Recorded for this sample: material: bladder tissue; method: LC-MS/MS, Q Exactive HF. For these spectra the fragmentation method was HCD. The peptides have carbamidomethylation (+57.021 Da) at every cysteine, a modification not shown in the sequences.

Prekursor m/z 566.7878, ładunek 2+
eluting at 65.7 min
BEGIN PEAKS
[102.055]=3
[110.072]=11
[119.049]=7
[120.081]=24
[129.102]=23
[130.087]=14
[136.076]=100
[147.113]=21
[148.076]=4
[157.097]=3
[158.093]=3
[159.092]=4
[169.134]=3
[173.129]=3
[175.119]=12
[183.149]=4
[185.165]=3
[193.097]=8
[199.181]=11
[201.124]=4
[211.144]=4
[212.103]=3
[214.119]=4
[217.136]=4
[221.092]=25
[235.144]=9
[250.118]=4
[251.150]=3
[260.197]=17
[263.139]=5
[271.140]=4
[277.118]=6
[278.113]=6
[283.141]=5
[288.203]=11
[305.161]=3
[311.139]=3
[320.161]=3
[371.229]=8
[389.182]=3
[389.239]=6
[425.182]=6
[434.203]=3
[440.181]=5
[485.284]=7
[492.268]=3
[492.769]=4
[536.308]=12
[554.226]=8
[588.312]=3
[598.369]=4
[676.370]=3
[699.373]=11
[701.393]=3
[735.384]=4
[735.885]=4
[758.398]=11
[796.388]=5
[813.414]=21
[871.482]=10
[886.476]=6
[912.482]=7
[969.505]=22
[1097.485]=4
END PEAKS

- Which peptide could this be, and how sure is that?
  YGVNYFEIK
Conf.: 99%

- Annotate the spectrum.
  imm. E (102.06); imm. F (120.08); y1-H2O (129.10); y1-NH3 (130.09); imm. Y (136.08); y1 (147.11); int GV (157.10); a2 (193.10); int VN (214.12); b2 (221.09); int NY-CO (250.12); y2 (260.20); int GVN (271.14); int FE (277.12); int NY (278.11); int YF (311.14); b3 (320.16); y3-H2O (371.23); y3 (389.24); int NYF (425.18); b4 (434.20); int YFE (440.18); y4 (536.31); int NYFE (554.23); y5 (699.37); y6-NH3 (796.39); y6 (813.41); y7 (912.48); y8 (969.51)

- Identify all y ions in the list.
  y1, y2, y3, y4, y5, y6, y7 and y8.

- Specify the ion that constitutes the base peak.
  Ion: imm. Y. m/z: 136.076. Corresponds to the immonium ion of tyrosine.

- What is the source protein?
  Radixin (RDX, P35241), residues 201 to 209.

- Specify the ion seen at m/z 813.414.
  mz=813.414; ion=y6; description=the last 6 residues (NYFEIK), charge 1+